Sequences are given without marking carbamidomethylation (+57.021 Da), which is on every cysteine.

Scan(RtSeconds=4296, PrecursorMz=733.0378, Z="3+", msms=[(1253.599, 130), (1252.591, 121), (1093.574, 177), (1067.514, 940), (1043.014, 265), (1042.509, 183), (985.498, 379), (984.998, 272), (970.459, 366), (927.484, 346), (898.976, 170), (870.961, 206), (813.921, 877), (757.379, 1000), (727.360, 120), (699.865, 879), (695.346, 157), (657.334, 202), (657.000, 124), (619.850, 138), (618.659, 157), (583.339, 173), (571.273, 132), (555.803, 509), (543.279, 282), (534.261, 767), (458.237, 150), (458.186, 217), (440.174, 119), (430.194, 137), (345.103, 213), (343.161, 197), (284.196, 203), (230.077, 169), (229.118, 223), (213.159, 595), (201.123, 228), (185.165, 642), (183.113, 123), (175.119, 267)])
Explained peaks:
ion	m/z
y1	175.119
a2	201.123
b2	229.118
int(DGG)	230.077
int(DGGL)	343.161
int(DDGG)	345.103
a5	430.194
b5-H2O	440.174
b5	458.186
y4	458.237
a6	543.279
y10^2	555.803
b6	571.273
y17^3	618.659
y11^2	619.850
y18^3	657.000
y18^3+i	657.334
y19^3	695.346
y12^2	699.865
parent-NH3^3	727.360
y13^2	757.379
y14^2	813.921
y16^2	898.976
y17^2	927.484
y18^2	984.998
y18^2+i	985.498
y19^2	1042.509
y19^2+i	1043.014
y10-NH3	1093.574
Top candidate: LDDGGLIDCKPVNVSRPGER (confidence 0.99)
Mods: only the fixed ones
Molecular formula: C91H153N29O32S
Matched intensity: 66%
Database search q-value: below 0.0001
Source protein: Spermidine/putrescine import ATP-binding protein PotA (potA, Q5LMU0)
Position in protein: 270-289
Taxon: Ruegeria pomeroyi
Order taken from the database: P11-R16, P17-E19
Probably mixed in: VIANPPFSQNYSK (2+, m/z 732.88): b2 213.159, b3 284.196, y8 970.459, y9 1067.514, y11 1252.591

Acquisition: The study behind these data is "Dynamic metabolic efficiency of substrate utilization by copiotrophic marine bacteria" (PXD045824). Species in the dataset: Alteromonas macleodii and Ruegeria pomeroyi DSS-3. Recorded for this sample: strain: DSS-3; material: cells; medium: acetate. The digestion used trypsin. Instrument used: Orbitrap Fusion.